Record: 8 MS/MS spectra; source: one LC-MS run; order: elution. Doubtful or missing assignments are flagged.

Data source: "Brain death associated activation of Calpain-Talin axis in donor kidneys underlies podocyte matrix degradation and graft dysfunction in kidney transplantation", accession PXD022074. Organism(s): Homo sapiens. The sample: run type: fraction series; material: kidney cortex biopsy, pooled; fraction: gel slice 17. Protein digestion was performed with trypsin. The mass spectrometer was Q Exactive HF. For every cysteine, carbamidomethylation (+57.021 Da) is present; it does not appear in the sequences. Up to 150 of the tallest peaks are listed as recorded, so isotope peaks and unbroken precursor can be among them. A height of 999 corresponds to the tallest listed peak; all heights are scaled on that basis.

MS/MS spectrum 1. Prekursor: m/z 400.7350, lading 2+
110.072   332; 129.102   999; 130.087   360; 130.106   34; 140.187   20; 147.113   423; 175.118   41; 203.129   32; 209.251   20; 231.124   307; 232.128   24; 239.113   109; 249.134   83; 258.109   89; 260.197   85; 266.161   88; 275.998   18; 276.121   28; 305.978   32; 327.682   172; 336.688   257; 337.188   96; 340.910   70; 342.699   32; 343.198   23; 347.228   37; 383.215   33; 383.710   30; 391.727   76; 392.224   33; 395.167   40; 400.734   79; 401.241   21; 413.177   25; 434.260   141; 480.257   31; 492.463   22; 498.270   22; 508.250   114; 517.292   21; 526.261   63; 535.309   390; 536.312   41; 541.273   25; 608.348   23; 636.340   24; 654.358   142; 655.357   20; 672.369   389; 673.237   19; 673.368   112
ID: KHTSSLK
Assignment confidence: almost certain
Alternative assignments: none in contention
Calculated monoisotopic mass: 799.4552 Da
Bonds covered: 6 of 6
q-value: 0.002
Cleavage: one end was not made by the enzyme
Order not shown by the fragments: none
Ions assigned: 110.07 -> imm(H); 129.10 -> y1-H2O; 130.09 -> y1-NH3; 130.11 -> y1-H2O M+1; 147.11 -> y1; 239.11 -> internal-HT; 249.13 -> b2-NH3; 258.11 -> internal-TSS-H2O; 260.20 -> y2; 266.16 -> b2; 276.12 -> internal-TSS; 327.68 -> b6^2; 336.69 -> y6^2; 337.19 -> y6^2 M+1; 347.23 -> y3; 391.73 -> p-H2O^2; 400.73 -> p^2; 413.18 -> internal-HTSS; 434.26 -> y4; 535.31 -> y5; 536.31 -> y5 M+1; 541.27 -> b5; 636.34 -> b6-H2O; 654.36 -> b6; 655.36 -> b6 M+1; 672.37 -> y6; 673.37 -> y6 M+1

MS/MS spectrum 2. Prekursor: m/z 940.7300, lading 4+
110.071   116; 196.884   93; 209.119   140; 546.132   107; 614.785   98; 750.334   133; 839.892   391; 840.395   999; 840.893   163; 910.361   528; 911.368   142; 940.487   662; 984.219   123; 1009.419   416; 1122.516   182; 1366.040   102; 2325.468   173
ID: LSQALGNVTVVQKGERDILSN[Deamidated]GQQVLVCSQEGSSR picked at isotope +2
Assignment confidence: about even
Alternative assignments: LSQALGN[Deamidated]VTVVQKGERDILSNGQQVLVCSQEGSSR picked at isotope +2 [less likely]
Ions assigned, assuming the first: 750.33 -> y7; 910.36 -> y8; 911.37 -> y8 M+1; 1009.42 -> y9; 1122.52 -> y10

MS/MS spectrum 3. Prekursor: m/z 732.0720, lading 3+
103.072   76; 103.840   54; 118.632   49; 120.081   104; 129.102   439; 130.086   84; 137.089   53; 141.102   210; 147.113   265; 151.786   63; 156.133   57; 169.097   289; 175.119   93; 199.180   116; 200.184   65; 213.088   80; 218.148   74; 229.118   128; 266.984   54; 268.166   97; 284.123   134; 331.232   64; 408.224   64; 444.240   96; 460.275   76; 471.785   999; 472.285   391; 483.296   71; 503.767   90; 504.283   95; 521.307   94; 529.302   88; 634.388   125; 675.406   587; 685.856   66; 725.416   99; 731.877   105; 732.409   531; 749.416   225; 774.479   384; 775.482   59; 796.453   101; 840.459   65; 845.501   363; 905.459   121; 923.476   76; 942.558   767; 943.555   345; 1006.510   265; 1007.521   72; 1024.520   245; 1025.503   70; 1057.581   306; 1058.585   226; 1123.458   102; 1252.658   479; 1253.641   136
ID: no confident match

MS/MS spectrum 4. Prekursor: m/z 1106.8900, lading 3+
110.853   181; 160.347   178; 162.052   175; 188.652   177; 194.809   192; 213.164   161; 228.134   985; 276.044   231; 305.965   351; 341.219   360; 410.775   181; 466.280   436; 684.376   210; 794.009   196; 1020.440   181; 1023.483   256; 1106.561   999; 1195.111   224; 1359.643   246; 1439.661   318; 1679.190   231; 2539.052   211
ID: GAVLVCAWAEEGADALGPDGKLLHSDAFPPPR picked at isotope +2
Assignment confidence: about even
Alternative assignments: none in contention
Ions assigned: 228.13 -> b3; 341.22 -> b4; 466.28 -> y4; 684.38 -> y6; 1023.48 -> y9; 1195.11 -> y23^2

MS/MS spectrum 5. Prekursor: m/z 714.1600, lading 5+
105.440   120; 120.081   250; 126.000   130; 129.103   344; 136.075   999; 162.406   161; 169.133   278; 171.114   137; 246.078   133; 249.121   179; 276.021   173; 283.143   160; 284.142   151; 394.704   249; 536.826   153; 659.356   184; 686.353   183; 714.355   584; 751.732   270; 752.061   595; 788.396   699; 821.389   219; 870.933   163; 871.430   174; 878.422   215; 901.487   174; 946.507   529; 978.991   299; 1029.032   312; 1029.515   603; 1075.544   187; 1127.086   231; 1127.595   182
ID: APPPNSPPALVSSSFSPTSM[Oxidation]SAYSLSSLNMGTLPR picked at isotope +2
Assignment confidence: less likely
Alternative assignments: none in contention
Ions assigned: 120.08 -> imm(F); 136.08 -> imm(Y); 394.70 -> y7^2; 788.40 -> y7; 901.49 -> y8; 1075.54 -> y10

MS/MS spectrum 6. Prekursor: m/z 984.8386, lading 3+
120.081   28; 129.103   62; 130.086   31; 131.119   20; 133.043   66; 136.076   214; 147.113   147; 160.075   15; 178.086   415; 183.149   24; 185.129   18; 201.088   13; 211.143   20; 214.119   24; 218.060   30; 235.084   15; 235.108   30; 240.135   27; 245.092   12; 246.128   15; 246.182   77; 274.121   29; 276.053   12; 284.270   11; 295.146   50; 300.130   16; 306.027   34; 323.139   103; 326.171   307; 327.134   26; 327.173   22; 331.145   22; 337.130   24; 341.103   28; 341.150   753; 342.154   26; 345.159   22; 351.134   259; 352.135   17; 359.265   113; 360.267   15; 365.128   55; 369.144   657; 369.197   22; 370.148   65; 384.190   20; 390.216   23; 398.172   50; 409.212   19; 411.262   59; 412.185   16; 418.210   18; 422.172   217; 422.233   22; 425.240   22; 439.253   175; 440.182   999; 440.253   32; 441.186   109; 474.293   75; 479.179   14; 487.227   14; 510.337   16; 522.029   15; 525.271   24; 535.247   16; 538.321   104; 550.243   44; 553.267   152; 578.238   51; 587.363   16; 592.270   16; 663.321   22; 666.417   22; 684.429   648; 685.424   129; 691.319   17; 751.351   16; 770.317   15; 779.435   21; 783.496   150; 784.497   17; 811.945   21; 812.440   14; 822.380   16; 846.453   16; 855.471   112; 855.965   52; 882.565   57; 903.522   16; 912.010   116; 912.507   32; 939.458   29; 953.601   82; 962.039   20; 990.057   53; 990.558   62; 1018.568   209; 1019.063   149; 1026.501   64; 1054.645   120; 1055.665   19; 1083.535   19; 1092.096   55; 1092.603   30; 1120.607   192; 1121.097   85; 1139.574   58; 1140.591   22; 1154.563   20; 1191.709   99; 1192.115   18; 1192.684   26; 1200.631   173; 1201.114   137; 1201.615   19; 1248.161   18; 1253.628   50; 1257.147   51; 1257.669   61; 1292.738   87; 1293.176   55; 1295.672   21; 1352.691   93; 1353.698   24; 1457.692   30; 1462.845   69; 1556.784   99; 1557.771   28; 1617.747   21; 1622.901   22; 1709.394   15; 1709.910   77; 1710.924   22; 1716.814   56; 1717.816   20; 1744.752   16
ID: [Acetyl]-YYALCGFGGVLSCGLTHTAVVPLDLVK
Assignment confidence: highly likely
Alternative assignments: none in contention
Calculated monoisotopic mass: 2951.4925 Da
Bonds covered: 21 of 26
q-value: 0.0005
Order not shown by the fragments: Y1-Y2, G9-V10, G14-T16, P22-L23
Ions assigned: 120.08 -> imm(F); 129.10 -> y1-H2O; 130.09 -> y1-NH3; 133.04 -> imm(C(cam)); 136.08 -> imm(Y); 147.11 -> y1; 178.09 -> a1; 183.15 -> internal-PL-CO; 185.13 -> internal-AL; 211.14 -> internal-PL; 214.12 -> internal-GGV; 218.06 -> internal-CG; 235.11 -> internal-YA; 246.13 -> internal-LC-CO; 246.18 -> y2; 274.12 -> internal-LC; 326.17 -> internal-PLD; 327.17 -> internal-PLD M+1; 331.15 -> internal-LCG; 341.15 -> a2; 342.15 -> a2 M+1; 345.16 -> internal-ALC; 351.13 -> b2-H2O; 352.14 -> b2-H2O M+1; 359.27 -> y3; 360.27 -> y3 M+1; 365.13 -> internal-CGF; 369.14 -> b2; 370.15 -> b2 M+1; 412.19 -> a3; 422.17 -> b3-H2O; 425.24 -> internal-VPLD; 439.25 -> internal-PLDL; 440.18 -> b3; 440.25 -> internal-PLDL M+1; 441.19 -> b3 M+1; 474.29 -> y4; 525.27 -> a4; 535.25 -> b4-H2O; 538.32 -> internal-PLDLV; 553.27 -> b4; 666.42 -> y6-H2O; 684.43 -> y6; 770.32 -> b6; 783.50 -> y7; 784.50 -> y7 M+1; 811.95 -> y15^2; 812.44 -> y15^2 M+1; 846.45 -> y16-H2O^2; 855.47 -> y16^2; 855.97 -> y16^2 M+1; 882.57 -> y8; 912.01 -> y17^2; 912.51 -> y17^2 M+1; 953.60 -> y9; 990.06 -> y19^2; 990.56 -> y19^2 M+1; 1018.57 -> y20^2; 1019.06 -> y20^2 M+1; 1054.65 -> y10; 1092.10 -> y21^2; 1092.60 -> y21^2 M+1; 1120.61 -> y22^2; 1191.71 -> y11; 1192.12 -> y23-NH3^2; 1200.63 -> y23^2; 1248.16 -> y24-H2O^2; 1462.85 -> y14; 1622.90 -> y15; 1709.91 -> y16; 1710.92 -> y16 M+1

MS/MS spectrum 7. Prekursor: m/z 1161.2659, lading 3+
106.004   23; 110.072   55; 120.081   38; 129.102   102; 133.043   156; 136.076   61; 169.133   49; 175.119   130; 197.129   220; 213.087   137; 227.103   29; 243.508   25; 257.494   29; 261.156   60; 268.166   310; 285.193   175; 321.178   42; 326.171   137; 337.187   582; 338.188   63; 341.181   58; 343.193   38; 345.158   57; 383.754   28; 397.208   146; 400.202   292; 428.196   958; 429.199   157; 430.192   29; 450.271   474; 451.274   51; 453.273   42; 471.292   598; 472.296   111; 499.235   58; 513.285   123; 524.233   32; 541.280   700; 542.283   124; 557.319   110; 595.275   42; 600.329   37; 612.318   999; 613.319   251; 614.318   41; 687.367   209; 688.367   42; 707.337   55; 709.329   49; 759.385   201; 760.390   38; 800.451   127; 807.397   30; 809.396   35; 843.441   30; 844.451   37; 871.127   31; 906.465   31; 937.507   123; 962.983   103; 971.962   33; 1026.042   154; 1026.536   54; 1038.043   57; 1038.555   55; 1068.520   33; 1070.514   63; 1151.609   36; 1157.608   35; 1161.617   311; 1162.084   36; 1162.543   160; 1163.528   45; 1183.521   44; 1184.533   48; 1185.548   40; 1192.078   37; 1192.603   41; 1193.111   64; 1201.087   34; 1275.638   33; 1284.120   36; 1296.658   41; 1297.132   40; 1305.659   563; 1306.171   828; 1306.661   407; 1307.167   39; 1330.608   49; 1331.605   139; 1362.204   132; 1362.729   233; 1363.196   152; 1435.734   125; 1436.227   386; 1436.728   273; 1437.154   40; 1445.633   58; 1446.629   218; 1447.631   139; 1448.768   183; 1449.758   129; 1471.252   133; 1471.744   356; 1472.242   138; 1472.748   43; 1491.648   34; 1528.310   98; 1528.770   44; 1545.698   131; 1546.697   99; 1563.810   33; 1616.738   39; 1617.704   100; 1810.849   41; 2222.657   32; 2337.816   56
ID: [Delta:H(2)C(2)]-LGACLAFLPEAFDFIARDPAETLHLSEPLGGK
Assignment confidence: highly likely
Alternative assignments: none in contention
Calculated monoisotopic mass: 3480.7752 Da
Bonds covered: 17 of 31
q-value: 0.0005
Order not shown by the fragments: L1-G2, P9-E10, A11-D13, F14-R17, P19-L23, P28-L29, G30-K32
Ions assigned: 110.07 -> imm(H); 120.08 -> imm(F); 129.10 -> y1-H2O; 133.04 -> imm(C(cam)); 169.13 -> a2; 197.13 -> b2; 213.09 -> internal-DP; 227.10 -> internal-PE; 261.16 -> y3; 268.17 -> b3; 345.16 -> internal-ACL; 397.21 -> internal-EPLG; 400.20 -> a4; 428.20 -> b4; 429.20 -> b4 M+1; 471.29 -> y5; 472.30 -> y5 M+1; 513.29 -> a5; 541.28 -> b5; 542.28 -> b5 M+1; 600.33 -> y6; 612.32 -> b6; 613.32 -> b6 M+1; 614.32 -> b6 M+2; 687.37 -> y7; 688.37 -> y7 M+1; 759.39 -> b7; 760.39 -> b7 M+1; 800.45 -> y8; 937.51 -> y9; 1026.04 -> y19^2; 1026.54 -> y19^2 M+1; 1192.60 -> y22^2; 1193.11 -> y22^2 M+1; 1296.66 -> y24-H2O^2; 1305.66 -> y24^2; 1306.17 -> y24^2 M+1; 1306.66 -> y24^2 M+2; 1307.17 -> y24^2 M+3; 1362.20 -> y25^2; 1435.73 -> y26^2; 1436.23 -> y26^2 M+1; 1436.73 -> y26^2 M+2; 1448.77 -> y14; 1471.25 -> y27^2; 1471.74 -> y27^2 M+1; 1472.24 -> y27^2 M+2; 1472.75 -> y27^2 M+3; 1563.81 -> y15

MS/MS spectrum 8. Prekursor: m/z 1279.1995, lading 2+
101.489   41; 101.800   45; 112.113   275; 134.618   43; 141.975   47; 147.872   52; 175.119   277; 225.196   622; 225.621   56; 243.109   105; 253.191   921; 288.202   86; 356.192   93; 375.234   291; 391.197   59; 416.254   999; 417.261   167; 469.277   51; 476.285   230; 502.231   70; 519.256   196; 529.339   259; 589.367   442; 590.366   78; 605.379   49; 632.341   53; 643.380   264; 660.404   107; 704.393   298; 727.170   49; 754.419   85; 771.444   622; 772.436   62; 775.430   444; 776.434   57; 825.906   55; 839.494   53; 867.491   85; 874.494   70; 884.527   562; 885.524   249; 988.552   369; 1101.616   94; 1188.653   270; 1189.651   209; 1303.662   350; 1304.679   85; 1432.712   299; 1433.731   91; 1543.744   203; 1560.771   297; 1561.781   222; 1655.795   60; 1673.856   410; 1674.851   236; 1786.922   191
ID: [Delta:H(2)C(2)]-IIYLNQLLQEDSLNVADLTSLR
Assignment confidence: highly likely
Alternative assignments: none in contention
Calculated monoisotopic mass: 2556.3799 Da
Bonds covered: 20 of 21
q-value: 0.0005
Order not shown by the fragments: I1-I2
Ions assigned: 112.11 -> a1; 175.12 -> y1; 225.20 -> a2; 243.11 -> internal-NQ; 253.19 -> b2; 288.20 -> y2; 356.19 -> internal-LNQ; 375.23 -> y3; 391.20 -> internal-YLN; 416.25 -> b3; 417.26 -> b3 M+1; 469.28 -> internal-LNQL; 476.29 -> y4; 519.26 -> internal-YLNQ; 529.34 -> b4; 589.37 -> y5; 590.37 -> y5 M+1; 643.38 -> b5; 704.39 -> y6; 754.42 -> b6-NH3; 771.44 -> b6; 775.43 -> y7; 776.43 -> y7 M+1; 867.49 -> b7-NH3; 874.49 -> y8; 884.53 -> b7; 885.52 -> b7 M+1; 988.55 -> y9; 1101.62 -> y10; 1188.65 -> y11; 1189.65 -> y11 M+1; 1303.66 -> y12; 1432.71 -> y13; 1543.74 -> y14-NH3; 1560.77 -> y14; 1561.78 -> y14 M+1; 1673.86 -> y15; 1674.85 -> y15 M+1; 1786.92 -> y16